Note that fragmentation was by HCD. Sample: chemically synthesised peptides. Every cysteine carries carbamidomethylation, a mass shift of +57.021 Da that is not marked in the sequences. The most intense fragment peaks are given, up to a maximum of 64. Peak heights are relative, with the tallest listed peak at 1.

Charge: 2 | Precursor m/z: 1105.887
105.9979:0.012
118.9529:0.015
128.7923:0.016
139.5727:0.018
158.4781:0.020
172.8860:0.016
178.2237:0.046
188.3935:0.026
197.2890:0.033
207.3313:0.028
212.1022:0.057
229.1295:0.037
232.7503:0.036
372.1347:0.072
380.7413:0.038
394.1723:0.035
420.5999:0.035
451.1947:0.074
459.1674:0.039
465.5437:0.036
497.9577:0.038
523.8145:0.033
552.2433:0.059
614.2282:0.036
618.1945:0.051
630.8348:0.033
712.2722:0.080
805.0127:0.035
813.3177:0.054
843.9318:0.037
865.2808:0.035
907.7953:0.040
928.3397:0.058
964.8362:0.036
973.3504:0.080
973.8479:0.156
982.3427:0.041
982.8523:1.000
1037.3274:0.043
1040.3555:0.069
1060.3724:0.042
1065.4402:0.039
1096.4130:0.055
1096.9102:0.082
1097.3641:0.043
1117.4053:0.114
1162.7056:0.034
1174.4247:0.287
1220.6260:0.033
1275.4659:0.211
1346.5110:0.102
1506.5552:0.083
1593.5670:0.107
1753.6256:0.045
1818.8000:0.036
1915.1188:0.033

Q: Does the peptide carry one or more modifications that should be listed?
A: Nope.

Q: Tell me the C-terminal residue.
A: Lysine, K.

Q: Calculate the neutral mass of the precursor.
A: 2209.759 Da. Working: subtract the proton mass 1.00728 from the m/z, then multiply by 2.

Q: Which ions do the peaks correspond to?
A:
y3+ +SCK: 394.1723
y4+ +G: 451.1947
y5+ +T: 552.2433
y6+ +C: 712.2722
y7+ +T: 813.3177
y8+ +C: 973.3504
y9+ +S: 1060.3724
y10+ +G: 1117.4053
y11+ +G: 1174.4247
y12+ +T: 1275.4659
y13+ +A: 1346.5110
y14+ +C: 1506.5552
y15+ +S: 1593.5670
y16+ +C: 1753.6256
y18++ +PN: 982.8523
y19++ +D: 1040.3555
b5+: 618.1945
y18-H2O++: 973.8479
parent-NH3++: 1097.3641
internal PN: 212.1022
internal PNC: 372.1347
internal PNCS: 459.1674

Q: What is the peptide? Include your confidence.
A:
1. MDPNCSCATGGSCTCTGSCK (0.99)

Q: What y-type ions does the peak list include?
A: y3, y4, y5, y6, y7, y8, y9, y10, y11, y12, y13, y14, y15, y16, y18 and y19.

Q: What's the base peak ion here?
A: You are looking at y18++ at m/z 982.8523, which corresponds to the last 18 residues (PNCSCATGGSCTCTGSCK), charge 2+.

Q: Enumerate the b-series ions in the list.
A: b5.